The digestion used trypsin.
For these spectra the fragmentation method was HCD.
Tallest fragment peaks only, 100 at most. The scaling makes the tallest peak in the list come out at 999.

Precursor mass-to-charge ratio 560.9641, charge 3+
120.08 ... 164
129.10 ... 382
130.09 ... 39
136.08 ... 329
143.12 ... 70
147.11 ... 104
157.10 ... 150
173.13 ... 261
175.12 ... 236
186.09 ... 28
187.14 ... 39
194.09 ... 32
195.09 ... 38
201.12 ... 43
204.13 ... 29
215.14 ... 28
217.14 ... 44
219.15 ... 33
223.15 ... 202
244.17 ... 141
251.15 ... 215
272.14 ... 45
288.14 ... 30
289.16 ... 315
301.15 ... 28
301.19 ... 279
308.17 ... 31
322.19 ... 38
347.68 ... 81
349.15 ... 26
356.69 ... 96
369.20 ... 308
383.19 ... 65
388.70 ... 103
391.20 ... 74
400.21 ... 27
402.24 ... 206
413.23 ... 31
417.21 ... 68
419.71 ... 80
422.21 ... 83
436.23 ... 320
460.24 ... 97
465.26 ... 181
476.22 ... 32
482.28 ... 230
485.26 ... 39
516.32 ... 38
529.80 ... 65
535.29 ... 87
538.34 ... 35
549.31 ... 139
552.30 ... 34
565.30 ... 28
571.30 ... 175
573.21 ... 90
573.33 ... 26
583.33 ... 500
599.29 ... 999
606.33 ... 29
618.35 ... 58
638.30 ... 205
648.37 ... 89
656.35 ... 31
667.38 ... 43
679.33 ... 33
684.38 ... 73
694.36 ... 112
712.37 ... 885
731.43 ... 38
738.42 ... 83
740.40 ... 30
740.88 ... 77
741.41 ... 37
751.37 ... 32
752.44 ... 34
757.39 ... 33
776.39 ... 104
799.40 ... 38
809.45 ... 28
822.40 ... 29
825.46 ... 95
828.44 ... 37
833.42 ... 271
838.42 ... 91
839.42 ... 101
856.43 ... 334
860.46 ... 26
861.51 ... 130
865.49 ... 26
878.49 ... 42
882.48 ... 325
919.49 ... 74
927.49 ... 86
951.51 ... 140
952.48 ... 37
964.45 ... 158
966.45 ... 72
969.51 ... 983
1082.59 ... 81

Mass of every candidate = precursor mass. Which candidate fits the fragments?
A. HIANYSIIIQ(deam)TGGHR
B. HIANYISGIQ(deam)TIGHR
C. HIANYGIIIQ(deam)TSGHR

Answer: B

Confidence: secure, 99%
Peak labels: 599.29 is b5, 969.51 is b9, 712.37 is b6, 583.33 is y5, 856.43 is b8, 136.08 is imm(Y), 882.48 is y8, 436.23 is b4, 369.20 is y3, 173.13 is IS-28 internal, 175.12 is y1, 482.28 is y4, 251.15 is b2, 223.15 is a2, 465.26 is y4-17, 571.30 is a5, 951.51 is b9-18, 694.36 is b6-18, 356.69 is b6^2, 825.46 is y7, 838.42 is b8-18, 347.68 is b6-18^2, 1082.59 is y10, 419.71 is b8-18^2, 391.20 is b7-18^2, 684.38 is a6, 201.12 is IS internal, 485.26 is b9^2, 187.14 is TI-28 internal, 799.40 is b7, 195.09 is GH internal, 322.19 is b3, 952.48 is b9-17, 308.17 is IGH internal, 413.23 is y7^2, 186.09 is AN internal, 215.14 is TI internal, 400.21 is b7^2